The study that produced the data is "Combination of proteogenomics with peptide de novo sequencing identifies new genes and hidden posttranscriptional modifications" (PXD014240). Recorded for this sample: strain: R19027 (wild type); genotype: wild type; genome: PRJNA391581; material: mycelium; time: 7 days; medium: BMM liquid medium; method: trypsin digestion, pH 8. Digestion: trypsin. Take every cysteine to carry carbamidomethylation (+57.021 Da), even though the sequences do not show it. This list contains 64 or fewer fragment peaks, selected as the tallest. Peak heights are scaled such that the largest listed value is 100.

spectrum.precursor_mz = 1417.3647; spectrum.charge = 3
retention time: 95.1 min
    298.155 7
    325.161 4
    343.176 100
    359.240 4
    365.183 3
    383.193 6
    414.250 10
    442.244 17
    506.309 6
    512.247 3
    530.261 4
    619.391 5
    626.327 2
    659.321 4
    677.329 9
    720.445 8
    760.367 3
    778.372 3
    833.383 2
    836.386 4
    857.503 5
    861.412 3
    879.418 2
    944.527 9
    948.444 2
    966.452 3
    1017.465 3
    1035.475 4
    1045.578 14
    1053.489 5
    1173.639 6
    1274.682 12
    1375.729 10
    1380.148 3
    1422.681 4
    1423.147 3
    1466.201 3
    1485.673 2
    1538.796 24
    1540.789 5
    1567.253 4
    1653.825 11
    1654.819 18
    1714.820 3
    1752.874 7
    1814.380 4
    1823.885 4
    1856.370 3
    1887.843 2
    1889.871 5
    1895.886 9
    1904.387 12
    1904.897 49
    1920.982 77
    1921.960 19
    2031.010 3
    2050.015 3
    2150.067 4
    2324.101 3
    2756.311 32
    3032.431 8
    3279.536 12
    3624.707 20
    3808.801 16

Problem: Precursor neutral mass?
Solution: 4249.072 Da, where the mass equals 3 times (m/z − 1.00728).

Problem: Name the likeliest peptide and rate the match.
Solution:
1. GVWVPSPTFFTTSSPSTFSSTQPAVDYTTQTSHTLFLAR 0.99

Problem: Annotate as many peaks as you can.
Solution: 359.240 y3, 506.309 y4, 619.391 y5, 720.445 y6, 857.503 y7, 944.527 y8, 1045.578 y9, 1173.639 y10, 1274.682 y11, 1375.729 y12, 1538.796 y13, 1653.825 y14, 1752.874 y15, 1920.982 y17, 2150.067 y19, 2756.311 y25, 3279.536 y30, 3624.707 y33, 1856.370 y34^2+, 3808.801 y35, 1904.897 y35^2+, 343.176 b3, 442.244 b4, 626.327 b6, 2031.010 y18-H2O, 1895.886 y35-H2O^2+, 325.161 b3-H2O, 414.250 a4, 383.193 int. PSPT, 530.261 int. PSPTF, 677.329 int. PSPTFF, 1654.819 y14 13C